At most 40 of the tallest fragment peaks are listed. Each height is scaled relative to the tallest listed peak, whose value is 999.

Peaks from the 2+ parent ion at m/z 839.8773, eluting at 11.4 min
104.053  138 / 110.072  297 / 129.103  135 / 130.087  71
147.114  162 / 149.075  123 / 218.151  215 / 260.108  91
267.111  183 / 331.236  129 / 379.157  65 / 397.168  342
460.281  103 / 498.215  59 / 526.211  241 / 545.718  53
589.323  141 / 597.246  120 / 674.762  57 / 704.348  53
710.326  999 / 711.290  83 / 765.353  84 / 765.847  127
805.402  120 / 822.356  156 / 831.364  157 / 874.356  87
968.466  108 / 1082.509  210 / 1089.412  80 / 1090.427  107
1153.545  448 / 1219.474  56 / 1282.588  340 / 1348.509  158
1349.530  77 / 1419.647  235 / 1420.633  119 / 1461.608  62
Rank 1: MQHEANYTDEELAK [0.99]
Theoretical neutral mass: 1677.7305 Da; Precursor error: +5.7 ppm; Matched intensity: 92%; Backbone bonds with an ion: 12 of 13; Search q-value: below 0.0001; Species: Acididesulfobacillus acetoxydans; Observed mass: 1677.740 Da; Residues the ladder does not order: M1-Q2
Assignments:
104.053 imm. M
110.072 imm. H
129.103 y1-H2O
130.087 y1-NH3
147.114 y1
218.151 y2
260.108 b2
267.111 internal HE
331.236 y3
379.157 b3-H2O
397.168 b3
460.281 y4
498.215 a4
526.211 b4
545.718 b9 2+
589.323 y5
597.246 b5
674.762 b11 2+
704.348 y6
710.326 y12 2+
711.290 b6
765.353 y13-H2O 2+
765.847 y13-NH3 2+
805.402 y7
831.364 prec-NH3 2+
874.356 b7
968.466 y8
1082.509 y9
1090.427 b9
1153.545 y10
1219.474 b10
1282.588 y11
1348.509 b11
1419.647 y12
1461.608 b12

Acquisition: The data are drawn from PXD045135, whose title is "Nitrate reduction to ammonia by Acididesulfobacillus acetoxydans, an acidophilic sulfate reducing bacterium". Organism(s): Acididesulfobacillus acetoxydans. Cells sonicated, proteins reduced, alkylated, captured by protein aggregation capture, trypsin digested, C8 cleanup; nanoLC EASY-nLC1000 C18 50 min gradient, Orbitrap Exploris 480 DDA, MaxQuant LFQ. Sample conditions: strain: DSM 29876; material: cells; medium: anoxic basal medium with glycerol and yeast extract; time: mid-exponential phase; treatment: nitrate as electron acceptor (20 mM nitrate). Digestion protease: trypsin. Instrument: Orbitrap Exploris 480; fragmentation: HCD.